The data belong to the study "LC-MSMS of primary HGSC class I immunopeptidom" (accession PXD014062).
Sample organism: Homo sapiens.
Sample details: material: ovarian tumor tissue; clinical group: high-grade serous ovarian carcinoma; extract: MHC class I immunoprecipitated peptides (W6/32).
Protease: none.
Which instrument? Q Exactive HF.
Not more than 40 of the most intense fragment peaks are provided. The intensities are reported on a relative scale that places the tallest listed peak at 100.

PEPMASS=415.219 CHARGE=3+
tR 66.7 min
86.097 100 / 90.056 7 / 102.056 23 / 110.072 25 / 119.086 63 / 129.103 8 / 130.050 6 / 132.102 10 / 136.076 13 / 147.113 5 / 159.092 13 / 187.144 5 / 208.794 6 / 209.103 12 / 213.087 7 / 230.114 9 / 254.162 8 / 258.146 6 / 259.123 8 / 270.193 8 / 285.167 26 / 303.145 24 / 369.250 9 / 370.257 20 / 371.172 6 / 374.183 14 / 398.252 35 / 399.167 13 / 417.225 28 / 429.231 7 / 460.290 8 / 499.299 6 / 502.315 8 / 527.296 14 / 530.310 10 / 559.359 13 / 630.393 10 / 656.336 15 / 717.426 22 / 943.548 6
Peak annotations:
imm L/I 86.097
imm E 102.056
imm H 110.072
int. AH 209.103
b2+ 285.167
y2+ 303.145
a3+ 370.257
y3+ 374.183
b3+ 398.252
a4+ 499.299
b4+ 527.296
b5+ 656.336
Best hit: RQIEETLAHF 99%
Mods: none; Formula: C55H86N16O17; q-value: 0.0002; Organism: Homo sapiens; Measured neutral mass: 1242.635 Da; Order not shown by the fragments: R1-Q2, T6-L7, H9-F10